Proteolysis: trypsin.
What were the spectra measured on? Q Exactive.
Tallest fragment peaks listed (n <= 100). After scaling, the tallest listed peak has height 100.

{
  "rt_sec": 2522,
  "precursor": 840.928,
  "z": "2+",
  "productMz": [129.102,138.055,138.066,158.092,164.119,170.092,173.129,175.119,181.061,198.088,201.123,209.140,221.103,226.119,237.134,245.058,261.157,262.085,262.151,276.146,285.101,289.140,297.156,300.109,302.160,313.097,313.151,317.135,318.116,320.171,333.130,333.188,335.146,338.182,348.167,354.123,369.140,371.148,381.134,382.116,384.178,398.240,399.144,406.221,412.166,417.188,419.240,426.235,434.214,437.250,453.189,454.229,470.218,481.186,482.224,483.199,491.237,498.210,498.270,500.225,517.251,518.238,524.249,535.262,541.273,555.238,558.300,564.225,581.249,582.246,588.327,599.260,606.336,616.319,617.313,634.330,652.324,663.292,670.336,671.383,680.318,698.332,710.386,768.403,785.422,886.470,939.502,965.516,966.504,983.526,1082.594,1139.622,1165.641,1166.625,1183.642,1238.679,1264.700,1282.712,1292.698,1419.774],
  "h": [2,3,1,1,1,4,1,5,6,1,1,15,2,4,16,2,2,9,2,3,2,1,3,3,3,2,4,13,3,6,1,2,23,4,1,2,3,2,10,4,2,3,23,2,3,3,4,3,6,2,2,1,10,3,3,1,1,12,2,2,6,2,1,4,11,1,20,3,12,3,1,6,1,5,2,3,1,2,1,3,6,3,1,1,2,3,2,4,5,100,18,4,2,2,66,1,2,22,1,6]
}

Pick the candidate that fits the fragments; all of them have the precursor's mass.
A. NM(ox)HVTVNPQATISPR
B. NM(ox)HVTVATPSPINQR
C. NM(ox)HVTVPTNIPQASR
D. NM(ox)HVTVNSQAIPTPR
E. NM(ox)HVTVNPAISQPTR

Choose C, NM(ox)HVTVPTNIPQASR.

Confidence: 99%
Interpreted peaks: 175.119 y1, 262.151 y2, 333.188 y3, 558.300 y5, 671.383 y6, 785.422 y7, 886.470 y8, 983.526 y9, 1082.594 y10, 1183.642 y11, 1282.712 y12, 1419.774 y13, 710.386 y13^2, 262.085 b2, 399.144 b3, 498.210 b4, 599.260 b5, 698.332 b6, 158.092 y1-NH3, 541.273 y5-NH3, 768.403 y7-NH3, 965.516 y9-H2O, 966.504 y9-NH3, 1165.641 y11-H2O, 1166.625 y11-NH3, 1264.700 y12-H2O, 198.088 b2-CH4SO, 245.058 b2-NH3, 335.146 b3-CH4SO, 381.134 b3-H2O, 382.116 b3-NH3, 434.214 b4-CH4SO, 481.186 b4-NH3, 535.262 b5-CH4SO, 581.249 b5-H2O, 634.330 b6-CH4SO, 680.318 b6-H2O, 371.148 a3, 470.218 a4, 670.336 a6, 173.129 VT-CO internal, 201.123 VT internal, 209.140 HV-CO internal, 226.119 PQ internal, 237.134 HV internal, 285.101 M(ox)H internal, 297.156 PQA internal, 313.151 PTN internal, 320.171 HVT-H2O internal, 338.182 HVT internal, 426.235 PTNI internal, 437.250 HVTV internal